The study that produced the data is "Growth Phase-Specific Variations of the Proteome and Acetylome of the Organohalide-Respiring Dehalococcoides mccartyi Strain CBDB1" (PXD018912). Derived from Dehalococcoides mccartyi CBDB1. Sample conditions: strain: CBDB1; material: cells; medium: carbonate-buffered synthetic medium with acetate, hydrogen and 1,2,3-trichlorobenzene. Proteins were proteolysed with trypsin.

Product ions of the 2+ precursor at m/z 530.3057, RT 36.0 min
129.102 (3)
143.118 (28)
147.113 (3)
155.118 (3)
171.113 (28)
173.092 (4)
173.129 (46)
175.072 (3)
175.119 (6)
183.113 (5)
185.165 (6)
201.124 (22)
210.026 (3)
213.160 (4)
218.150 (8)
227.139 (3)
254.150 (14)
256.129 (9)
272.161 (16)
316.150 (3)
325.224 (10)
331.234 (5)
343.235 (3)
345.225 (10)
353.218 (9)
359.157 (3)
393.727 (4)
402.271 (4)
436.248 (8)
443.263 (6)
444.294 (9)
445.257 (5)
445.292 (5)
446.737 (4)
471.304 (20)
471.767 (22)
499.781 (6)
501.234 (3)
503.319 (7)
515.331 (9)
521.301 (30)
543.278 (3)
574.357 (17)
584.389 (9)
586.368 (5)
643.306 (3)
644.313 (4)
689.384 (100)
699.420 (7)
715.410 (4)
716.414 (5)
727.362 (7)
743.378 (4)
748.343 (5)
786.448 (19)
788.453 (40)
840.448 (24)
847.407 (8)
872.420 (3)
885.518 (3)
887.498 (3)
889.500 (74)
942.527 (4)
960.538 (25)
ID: VATVDATAIAK
Estimated confidence: 0.99
Elemental formula: C46H82N12O16; Explained intensity: 62%; Cleavages seen: 10 of 10; Protein's organism: Dehalococcoides mccartyi; Measured neutral mass: 1058.597 Da
Fragment matches: 689.384 -> y7; 889.500 -> y9; 788.453 -> y8; 521.301 -> precursor-H2O^2; 171.113 -> b2; 143.118 -> a2; 960.538 -> y10; 201.124 -> y2-NH3; 471.767 -> y10-H2O^2; 574.357 -> y6; 272.161 -> b3; 254.150 -> b3-H2O; 353.218 -> b4-H2O; 218.150 -> y2; 436.248 -> y9-H2O^2; 503.319 -> y5; 445.257 -> y9^2; 331.234 -> y3; 942.527 -> y10-H2O; 402.271 -> y4; 173.092 -> internal-AT; 129.102 -> y1-H2O; 316.150 -> internal-TVD; 359.157 -> internal-DATA; 147.113 -> y1
Probably mixed in: AANKEEVEEAAVVAR, 3+, precursor 529.28. Ions: 175.119 -> y1; 345.225 -> y3; 444.294 -> y4; 515.331 -> y5; 586.368 -> y6; 643.306 -> b6; 715.410 -> y7